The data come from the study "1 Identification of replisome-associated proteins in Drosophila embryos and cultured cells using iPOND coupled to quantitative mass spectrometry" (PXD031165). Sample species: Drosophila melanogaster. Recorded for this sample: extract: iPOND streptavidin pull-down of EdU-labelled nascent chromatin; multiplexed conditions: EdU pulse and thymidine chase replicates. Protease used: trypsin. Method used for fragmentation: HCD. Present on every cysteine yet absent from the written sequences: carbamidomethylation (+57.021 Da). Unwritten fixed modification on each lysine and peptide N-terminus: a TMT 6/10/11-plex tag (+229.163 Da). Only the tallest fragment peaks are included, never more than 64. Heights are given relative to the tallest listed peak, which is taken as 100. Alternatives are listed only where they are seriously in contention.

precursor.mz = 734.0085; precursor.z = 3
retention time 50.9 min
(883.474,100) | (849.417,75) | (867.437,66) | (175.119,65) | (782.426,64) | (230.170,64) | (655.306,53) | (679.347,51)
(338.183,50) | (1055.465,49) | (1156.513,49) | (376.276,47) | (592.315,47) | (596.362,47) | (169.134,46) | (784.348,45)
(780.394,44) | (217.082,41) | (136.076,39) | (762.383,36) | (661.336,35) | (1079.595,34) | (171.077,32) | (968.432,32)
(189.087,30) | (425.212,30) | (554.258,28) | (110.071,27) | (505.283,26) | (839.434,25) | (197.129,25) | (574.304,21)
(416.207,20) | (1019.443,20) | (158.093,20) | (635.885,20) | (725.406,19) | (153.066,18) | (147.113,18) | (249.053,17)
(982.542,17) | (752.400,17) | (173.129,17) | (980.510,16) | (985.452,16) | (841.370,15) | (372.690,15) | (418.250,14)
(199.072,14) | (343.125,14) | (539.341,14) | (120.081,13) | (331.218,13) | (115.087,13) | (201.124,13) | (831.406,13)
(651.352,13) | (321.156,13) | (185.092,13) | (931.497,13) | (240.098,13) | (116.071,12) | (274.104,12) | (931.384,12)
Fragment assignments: y1 175.12 | y2 338.18 | y4 554.26 | y5 655.31 | y6 784.35 | y7 931.38 | b1 331.22 | b2 418.25 | b3 505.28 | b4 592.32 | b5 679.35 | b6 780.39 | b8 980.51 | y1-NH3 158.09 | y2-NH3 321.16 | y8-CH4SO 968.43 | y9-CH4SO 1055.47 | y10-CH4SO 1156.51 | b4-H2O 574.30 | b5-H2O 661.34 | b6-H2O 762.38 | b7-H2O 849.42 | a5 651.35 | a6 752.40 | internal-ST-H2O 171.08 | internal-SL-CO 173.13 | internal-ST 189.09 | internal-SE-H2O 199.07 | internal-SL 201.12 | internal-SE 217.08 | immonium Y 136.08 | intact tag 230.17
ID: TSSSSTSLTSTM[Oxidation]ETSEYR
Est. probability: 0.99
Modified residues: oxidation on M12
Molecular formula: C85[13C]4H147N22[15N]O39S
Monoisotopic mass: 2199.0052 Da
Error: -0.7 ppm
Bonds covered: 13 of 17
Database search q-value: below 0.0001
From protein: Nuclear pore complex protein Nup50 (Nup50, Q7K0D8)
Organism: Drosophila melanogaster
Measured neutral mass: 2199.004 Da
Residues the ladder does not order: S7-L8, T9-T11, S15-E16